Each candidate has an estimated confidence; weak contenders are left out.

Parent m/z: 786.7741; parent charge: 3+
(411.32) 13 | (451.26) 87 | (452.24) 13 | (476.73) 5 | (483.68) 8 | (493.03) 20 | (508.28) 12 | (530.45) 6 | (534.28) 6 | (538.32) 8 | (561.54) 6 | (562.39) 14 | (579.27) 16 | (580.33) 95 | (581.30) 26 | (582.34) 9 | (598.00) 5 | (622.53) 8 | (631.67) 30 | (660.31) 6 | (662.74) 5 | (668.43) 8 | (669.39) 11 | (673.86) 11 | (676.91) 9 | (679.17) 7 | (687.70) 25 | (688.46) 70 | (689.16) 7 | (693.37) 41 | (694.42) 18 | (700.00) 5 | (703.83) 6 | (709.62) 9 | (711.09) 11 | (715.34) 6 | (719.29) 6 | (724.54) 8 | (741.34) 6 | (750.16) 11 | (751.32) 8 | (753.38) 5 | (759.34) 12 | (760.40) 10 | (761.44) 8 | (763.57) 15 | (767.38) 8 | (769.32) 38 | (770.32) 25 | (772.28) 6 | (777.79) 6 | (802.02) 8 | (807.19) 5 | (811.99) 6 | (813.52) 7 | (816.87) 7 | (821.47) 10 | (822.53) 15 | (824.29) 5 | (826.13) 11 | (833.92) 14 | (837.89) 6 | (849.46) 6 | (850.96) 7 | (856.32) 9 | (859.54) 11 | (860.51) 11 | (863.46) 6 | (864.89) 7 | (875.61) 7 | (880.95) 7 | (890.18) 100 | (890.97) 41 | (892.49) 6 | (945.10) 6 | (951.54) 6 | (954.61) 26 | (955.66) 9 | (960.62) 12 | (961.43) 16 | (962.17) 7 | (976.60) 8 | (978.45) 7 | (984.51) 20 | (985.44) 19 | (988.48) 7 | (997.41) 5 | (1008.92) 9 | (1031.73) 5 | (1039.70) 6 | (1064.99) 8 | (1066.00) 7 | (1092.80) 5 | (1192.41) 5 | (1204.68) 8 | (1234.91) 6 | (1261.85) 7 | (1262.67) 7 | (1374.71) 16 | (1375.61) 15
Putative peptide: [+304.2071]-ELLSNVDEGIYQLEK[+304.2071] [99%]
Mods: a TMTpro tag on the N-terminus and a TMTpro tag on K15
Molecular formula: C93[13C]14H174N20[15N]4O34
Theoretical neutral mass: 2357.2975 Da
Backbone bonds with an ion: 10 of 14
Species: Homo sapiens
Measured neutral mass: 2357.300 Da
Peak identities:
411.32	y4(2+)
451.26	y1
452.24	y1 M+1
493.03	y5(2+)
538.32	b7(2+)
562.39	y2-H2O
580.33	y2
581.30	y2 M+1
631.67	b9(2+)
660.31	b3
687.70	b10(2+)
693.37	y3
694.42	y3 M+1
700.00	y9(2+)
769.32	b11(2+)
821.47	y4
833.92	b12(2+)
890.18	b13(2+)
960.62	b6
984.51	y5
1204.68	b8
1374.71	b10
1375.61	b10 M+1

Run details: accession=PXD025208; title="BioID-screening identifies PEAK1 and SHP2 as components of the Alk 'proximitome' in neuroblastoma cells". Derived from Homo sapiens. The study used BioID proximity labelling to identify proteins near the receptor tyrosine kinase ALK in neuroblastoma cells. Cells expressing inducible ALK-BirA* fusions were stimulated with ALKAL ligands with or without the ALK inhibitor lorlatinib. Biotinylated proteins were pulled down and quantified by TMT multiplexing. Sample conditions: strain: neuroblastoma cell line expressing inducible ALK-BirA*; material: cells; extract: streptavidin pull-down of biotinylated proteins. The proteins had been digested by trypsin. Mass spectrometer: Orbitrap Fusion Lumos. Fragmentation method: CID. MS2 resolution: low (0.5 m/z tolerance).